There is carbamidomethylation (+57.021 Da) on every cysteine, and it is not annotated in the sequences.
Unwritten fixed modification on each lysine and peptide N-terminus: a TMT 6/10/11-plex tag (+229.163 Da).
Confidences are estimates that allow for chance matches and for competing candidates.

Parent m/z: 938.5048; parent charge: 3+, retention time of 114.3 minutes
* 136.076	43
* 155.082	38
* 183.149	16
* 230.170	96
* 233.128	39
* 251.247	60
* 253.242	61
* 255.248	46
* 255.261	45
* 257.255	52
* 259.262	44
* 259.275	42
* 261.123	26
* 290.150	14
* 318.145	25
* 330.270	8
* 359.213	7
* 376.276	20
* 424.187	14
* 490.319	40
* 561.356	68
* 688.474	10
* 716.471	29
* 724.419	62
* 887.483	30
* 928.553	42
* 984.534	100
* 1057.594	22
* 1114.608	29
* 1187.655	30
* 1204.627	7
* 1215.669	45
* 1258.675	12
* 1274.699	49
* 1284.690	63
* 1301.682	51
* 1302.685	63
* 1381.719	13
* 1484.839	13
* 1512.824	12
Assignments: 376.276 -> y1; 490.319 -> y2; 561.356 -> y3; 724.419 -> y4; 887.483 -> y5; 984.534 -> y6; 1204.627 -> y8; 1301.682 -> y9; 359.213 -> b1; 716.471 -> b2; 928.553 -> b4; 1057.594 -> b5; 1114.608 -> b6; 1215.669 -> b7; 1302.685 -> b8; 1512.824 -> b10; 1284.690 -> b8-H2O; 688.474 -> a2; 1274.699 -> a8; 1484.839 -> a10; 155.082 -> int PG; 233.128 -> int YP-CO; 261.123 -> int YP; 318.145 -> int PGY; 424.187 -> int YPY; 136.076 -> immonium Y; 230.170 -> intact tag
Ranking:
- EKPDEGTSPIPGYPYYANK, 99%
Mods: only the fixed ones
Elemental formula: C121[13C]12H200N25[15N]3O38
Precursor mass error: +1.2 ppm
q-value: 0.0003
Observed mass: 2812.493 Da
Residues the ladder does not order: P3-D4, P9-I10, G12-Y13

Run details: Derived from Mytilus galloprovincialis. Conditions of this sample: material: oocytes; multiplexed conditions: seawater control, DMSO 1.5 M, ethylene glycol 1.5 M, each cryoprotectant with flash freezing or monitored slow freezing; fraction: 4. The peptides come from proteins digested with trypsin. Which instrument? LTQ Orbitrap Elite.